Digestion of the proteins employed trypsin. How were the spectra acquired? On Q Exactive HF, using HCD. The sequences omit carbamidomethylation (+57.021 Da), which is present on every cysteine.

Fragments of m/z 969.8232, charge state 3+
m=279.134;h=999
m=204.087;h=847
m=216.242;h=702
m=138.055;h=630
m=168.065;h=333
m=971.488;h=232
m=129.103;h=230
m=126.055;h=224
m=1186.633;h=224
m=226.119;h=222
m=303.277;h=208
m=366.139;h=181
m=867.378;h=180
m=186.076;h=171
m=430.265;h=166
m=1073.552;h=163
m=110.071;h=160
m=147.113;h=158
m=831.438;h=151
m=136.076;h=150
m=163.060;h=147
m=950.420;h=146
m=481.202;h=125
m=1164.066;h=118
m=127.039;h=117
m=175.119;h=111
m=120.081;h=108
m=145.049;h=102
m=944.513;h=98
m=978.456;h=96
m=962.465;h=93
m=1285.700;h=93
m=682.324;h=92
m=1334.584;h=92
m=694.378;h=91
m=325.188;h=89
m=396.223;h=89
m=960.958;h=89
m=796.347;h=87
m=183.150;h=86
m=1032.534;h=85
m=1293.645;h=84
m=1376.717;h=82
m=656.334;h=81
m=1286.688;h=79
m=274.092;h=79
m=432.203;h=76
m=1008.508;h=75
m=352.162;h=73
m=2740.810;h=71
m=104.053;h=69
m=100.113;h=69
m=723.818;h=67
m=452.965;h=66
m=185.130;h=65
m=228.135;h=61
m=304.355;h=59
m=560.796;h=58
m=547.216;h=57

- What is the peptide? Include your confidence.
  VDHESLN(+0.98)ATPQVAMQVLEIHYTPSVK (prob. 95%)

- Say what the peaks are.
  104.053: immonium M
110.071: immonium H
129.103: y1-18
136.076: immonium Y
147.113: y1
325.188: internal-PQV
352.162: b3
396.223: internal-PQVA
430.265: y4
481.202: b4
682.324: b13^2+
694.378: y6
796.347: b7
831.438: y7
867.378: b8
944.513: y8
950.420: b9-18
1073.552: y9
1186.633: y10
1285.700: y11

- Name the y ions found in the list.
  y1, y4, y6, y7, y8, y9, y10 and y11.

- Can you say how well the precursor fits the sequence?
  Referenced to the computed m/z of 969.8234, the error is -0.2 ppm.

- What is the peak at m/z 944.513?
  Peak at m/z 944.513, assigned y8: the last 8 residues (IHYTPSVK), charge 1+.

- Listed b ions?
  b3, b4, b7, b8 and b13.